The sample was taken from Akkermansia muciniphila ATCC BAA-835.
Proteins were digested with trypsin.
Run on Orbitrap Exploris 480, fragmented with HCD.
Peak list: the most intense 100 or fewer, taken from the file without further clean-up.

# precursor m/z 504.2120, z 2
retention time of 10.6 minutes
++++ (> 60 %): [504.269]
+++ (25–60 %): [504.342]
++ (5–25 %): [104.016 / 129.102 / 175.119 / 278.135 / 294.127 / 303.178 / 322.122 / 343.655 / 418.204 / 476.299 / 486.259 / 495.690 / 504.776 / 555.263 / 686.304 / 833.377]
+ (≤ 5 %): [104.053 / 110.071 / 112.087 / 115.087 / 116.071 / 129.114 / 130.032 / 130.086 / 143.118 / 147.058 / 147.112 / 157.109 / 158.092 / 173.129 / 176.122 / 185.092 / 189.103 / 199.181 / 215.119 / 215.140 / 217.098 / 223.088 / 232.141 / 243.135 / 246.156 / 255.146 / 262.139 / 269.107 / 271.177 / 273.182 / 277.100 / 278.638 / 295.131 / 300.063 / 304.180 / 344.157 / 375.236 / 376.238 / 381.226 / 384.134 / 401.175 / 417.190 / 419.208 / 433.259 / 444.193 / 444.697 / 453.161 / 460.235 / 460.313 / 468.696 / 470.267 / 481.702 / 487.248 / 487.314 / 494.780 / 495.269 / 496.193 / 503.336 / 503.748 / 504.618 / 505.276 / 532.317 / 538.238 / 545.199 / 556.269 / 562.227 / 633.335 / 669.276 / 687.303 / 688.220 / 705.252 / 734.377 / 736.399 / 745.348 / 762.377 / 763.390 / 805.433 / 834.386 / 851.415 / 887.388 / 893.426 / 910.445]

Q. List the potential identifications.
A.
- C[Propionamide]FMHDAGR (confidence 90%)

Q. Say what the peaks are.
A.
104.053 Imm-M
110.071 Imm-H
112.087 Imm-R-NH3
129.114 Imm-R
147.058 a1
157.109 y1-H2O
158.092 y1-NH3
175.119 y1
176.122 y1 isotope
232.141 y2
269.107 internal MH
278.135 y5++
278.638 y5++ isotope
294.127 a2
295.131 a2 isotope
303.178 y3
304.180 y3 isotope
322.122 b2
343.655 y6++
344.157 y6++ isotope
384.134 internal MHD
401.175 y4-NH3
417.190 y7++
418.204 y4
419.208 y4 isotope
453.161 b3
538.238 y5-NH3
555.263 y5
556.269 y5 isotope
669.276 y6-NH3
686.304 y6
687.303 y6 isotope
705.252 b5
833.377 y7
834.386 y7 isotope

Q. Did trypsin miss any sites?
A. None present.